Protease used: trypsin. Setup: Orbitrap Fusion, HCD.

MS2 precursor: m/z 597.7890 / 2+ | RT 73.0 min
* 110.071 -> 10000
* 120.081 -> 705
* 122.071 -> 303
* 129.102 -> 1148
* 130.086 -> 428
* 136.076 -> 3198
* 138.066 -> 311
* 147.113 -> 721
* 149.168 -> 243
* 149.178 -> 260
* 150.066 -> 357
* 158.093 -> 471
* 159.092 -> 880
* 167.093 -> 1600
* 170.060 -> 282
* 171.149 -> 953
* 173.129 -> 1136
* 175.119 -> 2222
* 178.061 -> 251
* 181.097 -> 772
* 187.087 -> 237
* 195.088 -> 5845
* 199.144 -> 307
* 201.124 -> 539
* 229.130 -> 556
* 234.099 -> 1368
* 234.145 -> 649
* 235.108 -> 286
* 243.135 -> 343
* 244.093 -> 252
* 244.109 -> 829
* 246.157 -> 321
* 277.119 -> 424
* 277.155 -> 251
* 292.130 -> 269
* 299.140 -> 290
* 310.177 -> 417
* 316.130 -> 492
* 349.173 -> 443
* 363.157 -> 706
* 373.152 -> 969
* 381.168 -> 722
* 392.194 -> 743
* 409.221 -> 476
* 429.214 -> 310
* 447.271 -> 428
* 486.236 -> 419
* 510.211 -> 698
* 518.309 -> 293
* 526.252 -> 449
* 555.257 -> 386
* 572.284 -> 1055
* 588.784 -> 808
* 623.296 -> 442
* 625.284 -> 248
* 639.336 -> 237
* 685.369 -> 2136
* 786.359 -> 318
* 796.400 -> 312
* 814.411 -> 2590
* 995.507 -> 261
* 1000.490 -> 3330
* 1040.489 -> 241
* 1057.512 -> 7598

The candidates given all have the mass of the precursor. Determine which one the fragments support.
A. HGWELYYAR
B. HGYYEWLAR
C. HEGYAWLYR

Answer: A (HGWELYYAR).

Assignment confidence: 99%
Peaks accounted for:
110.071: imm H
136.076: imm Y
158.093: y1-NH3
159.092: imm W
167.093: a2
175.119: y1
195.088: b2
229.130: y2-NH3
235.108: int. YA
243.135: int. EL
244.109: int. GW
246.157: y2
277.155: int. LY
316.130: int. WE
363.157: b3-H2O
373.152: int. GWE
381.168: b3
392.194: y3-NH3
409.221: y3
429.214: int. WEL
486.236: int. GWEL
510.211: b4
555.257: y4-NH3
572.284: y4
588.784: parent-H2O++
623.296: b5
685.369: y5
786.359: b6
796.400: y6-H2O
814.411: y6
1000.490: y7
1040.489: y8-NH3
1057.512: y8